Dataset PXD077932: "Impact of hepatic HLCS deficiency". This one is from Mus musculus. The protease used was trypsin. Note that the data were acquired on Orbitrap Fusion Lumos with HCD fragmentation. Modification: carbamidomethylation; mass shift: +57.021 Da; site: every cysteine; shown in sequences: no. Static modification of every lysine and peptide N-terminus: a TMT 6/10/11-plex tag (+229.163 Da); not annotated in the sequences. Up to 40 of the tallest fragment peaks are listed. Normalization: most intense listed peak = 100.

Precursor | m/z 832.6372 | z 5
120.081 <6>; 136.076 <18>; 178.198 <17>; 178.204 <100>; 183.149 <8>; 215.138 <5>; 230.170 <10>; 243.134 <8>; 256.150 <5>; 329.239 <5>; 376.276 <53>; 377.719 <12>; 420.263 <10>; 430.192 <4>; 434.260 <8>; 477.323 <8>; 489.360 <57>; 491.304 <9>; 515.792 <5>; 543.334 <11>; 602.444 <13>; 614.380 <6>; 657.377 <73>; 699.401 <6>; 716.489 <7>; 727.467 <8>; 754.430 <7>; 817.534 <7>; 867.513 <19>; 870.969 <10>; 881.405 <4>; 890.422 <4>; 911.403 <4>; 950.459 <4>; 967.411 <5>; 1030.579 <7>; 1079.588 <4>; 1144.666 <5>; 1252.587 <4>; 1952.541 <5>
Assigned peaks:
376.276  y1+
489.360  y2+
602.444  y3+
716.489  y4+
817.534  y5+
329.239  b1+
543.334  b3+
657.377  b4+
754.430  b5+
867.513  b6+
1030.579  b7+
215.138  internal LT
243.134  internal EL
136.076  imm. Y
230.170  intact tag
Top candidate: VVDNPIYLSDM(+15.99)GAALTGAESHELQDVLEETNILK
Match confidence: probable, 90%
Other possibilities: none
Molecular formula: C176[13C]8H298N42[15N]2O62S; Intensity explained: 53%; Bond coverage: 11 of 33; From protein: Lon protease homolog, mitochondrial (Lonp1, Q8CGK3); Residues: 313-346; Taxon: Mus musculus; Precursor neutral mass: 4158.150 Da